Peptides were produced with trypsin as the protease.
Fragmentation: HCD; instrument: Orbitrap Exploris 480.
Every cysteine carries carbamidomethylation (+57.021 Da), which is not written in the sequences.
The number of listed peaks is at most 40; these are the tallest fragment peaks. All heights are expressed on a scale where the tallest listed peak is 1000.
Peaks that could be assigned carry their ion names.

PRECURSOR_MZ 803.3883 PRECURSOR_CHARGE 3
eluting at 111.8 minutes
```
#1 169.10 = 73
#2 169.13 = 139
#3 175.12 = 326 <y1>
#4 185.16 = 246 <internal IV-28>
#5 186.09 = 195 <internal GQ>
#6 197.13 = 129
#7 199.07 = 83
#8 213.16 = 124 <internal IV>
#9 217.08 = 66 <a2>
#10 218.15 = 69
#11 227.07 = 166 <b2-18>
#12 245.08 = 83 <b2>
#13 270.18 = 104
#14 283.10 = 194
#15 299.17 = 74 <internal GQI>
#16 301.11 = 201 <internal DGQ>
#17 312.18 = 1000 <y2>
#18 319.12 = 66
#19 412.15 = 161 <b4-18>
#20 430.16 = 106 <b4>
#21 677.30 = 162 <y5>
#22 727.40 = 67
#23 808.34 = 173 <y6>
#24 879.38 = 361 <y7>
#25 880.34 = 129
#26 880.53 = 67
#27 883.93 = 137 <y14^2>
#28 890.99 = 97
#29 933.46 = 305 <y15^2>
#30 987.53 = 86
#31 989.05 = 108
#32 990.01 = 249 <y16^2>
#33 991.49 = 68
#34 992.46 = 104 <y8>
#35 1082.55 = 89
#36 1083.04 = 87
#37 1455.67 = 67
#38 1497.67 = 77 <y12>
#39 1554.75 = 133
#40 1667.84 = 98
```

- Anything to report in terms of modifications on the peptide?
  None to report.

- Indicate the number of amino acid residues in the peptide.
  20 residues in total.

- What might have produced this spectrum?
  EDGQIVIRPMNYLAMSYDHR, 0.99

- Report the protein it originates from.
  Dihydrolipoyllysine-residue succinyltransferase component of 2-oxoglutarate dehydrogenase complex (sucB, Q1LLP8), residues 372 to 391.

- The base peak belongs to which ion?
  The ion at m/z 312.18 is y2, corresponding to the last 2 residues (HR), charge 1+.

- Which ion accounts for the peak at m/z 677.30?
  For m/z 677.30, the assignment is y5: the last 5 residues (SYDHR), charge 1+.